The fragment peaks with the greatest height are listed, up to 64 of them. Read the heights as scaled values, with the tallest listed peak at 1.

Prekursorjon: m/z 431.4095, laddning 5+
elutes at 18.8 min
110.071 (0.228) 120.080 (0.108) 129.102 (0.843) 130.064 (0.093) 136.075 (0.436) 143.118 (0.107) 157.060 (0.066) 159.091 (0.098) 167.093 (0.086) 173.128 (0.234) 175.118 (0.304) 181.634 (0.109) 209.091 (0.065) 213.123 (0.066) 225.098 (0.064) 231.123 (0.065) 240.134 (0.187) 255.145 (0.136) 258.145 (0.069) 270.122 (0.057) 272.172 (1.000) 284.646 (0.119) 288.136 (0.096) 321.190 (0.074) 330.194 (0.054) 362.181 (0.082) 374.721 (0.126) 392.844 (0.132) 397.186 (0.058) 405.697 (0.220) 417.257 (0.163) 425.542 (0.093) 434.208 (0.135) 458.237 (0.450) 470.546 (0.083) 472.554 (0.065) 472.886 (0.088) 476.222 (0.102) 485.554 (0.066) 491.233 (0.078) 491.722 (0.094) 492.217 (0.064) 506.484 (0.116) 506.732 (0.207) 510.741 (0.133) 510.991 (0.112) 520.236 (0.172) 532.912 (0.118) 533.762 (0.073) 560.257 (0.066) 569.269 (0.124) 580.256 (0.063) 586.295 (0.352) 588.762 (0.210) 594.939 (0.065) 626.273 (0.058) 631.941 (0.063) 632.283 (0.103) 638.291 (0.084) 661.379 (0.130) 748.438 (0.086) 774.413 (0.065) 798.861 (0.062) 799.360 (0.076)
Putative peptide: no confident match

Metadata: Organism: Mus musculus. Recorded for this sample: material: keratinocytes; genotype: Cre-inducible TurboID-MAP3K1 transgenic. The proteins had been digested by trypsin. Recorded with HCD fragmentation (instrument: Orbitrap Eclipse).